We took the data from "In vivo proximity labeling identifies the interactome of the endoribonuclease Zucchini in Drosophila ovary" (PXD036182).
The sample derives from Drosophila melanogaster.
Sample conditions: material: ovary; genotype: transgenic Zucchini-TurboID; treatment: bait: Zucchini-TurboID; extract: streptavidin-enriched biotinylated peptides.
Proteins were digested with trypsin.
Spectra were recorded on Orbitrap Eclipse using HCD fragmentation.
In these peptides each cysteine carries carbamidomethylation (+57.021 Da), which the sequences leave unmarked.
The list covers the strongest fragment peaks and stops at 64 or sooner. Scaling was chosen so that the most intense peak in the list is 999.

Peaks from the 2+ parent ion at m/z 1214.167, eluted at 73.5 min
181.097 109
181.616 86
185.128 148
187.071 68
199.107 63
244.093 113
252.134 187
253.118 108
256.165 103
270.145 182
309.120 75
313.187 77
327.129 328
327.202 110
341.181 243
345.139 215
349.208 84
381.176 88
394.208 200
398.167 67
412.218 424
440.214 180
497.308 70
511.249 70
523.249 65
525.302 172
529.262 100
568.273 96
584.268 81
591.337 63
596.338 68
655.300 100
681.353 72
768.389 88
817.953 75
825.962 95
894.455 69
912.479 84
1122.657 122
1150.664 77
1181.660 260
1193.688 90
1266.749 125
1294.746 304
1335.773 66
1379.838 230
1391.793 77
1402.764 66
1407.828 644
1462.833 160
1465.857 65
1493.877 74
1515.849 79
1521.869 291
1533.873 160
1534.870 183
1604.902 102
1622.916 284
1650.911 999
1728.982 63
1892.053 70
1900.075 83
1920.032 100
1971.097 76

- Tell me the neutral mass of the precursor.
  From (m/z − 1.00728) × 2 we get 2426.319 Da.

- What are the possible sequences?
  DAGTIAGLNVLRIINEPTAAAIAY
Confidence in the match: firm, 99%
Could also be: nothing close

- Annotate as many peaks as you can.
  y_2+ (253.118); y_13+ (1402.764); y_14+ (1515.849); b_2+ (187.071); b_3+ (244.093); b_4+ (345.139); b_6+ (529.262); b_10+ (912.479); b_12+ (1181.660); b_12++ (591.337); b_13+ (1294.746); b_14+ (1407.828); b_15+ (1521.869); b_16+ (1650.911); b_16++ (825.962); b_19+ (1920.032); b_4-H2O+ (327.129); b_5-H2O+ (440.214); b_6-H2O+ (511.249); b_7-H2O+ (568.273); b_8-H2O+ (681.353); b_10-H2O+ (894.455); a_13+ (1266.749); a_14+ (1379.838); a_15+ (1493.877); a_16+ (1622.916); a_19+ (1892.053); int PT-H2O (181.097); int IA (185.128); int PT (199.107); int PTA-H2O (252.134); int AAI (256.165); int PTA (270.145); int LNV (327.202); int PTAA (341.181); int PTAAA (412.218); int PTAAAI (525.302)

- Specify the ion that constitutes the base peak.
  m/z 1650.911 is identified as b_16+, representing the first 16 residues (DAGTIAGLNVLRIINE), charge 1+.

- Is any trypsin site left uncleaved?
  Yes, 1: after R12.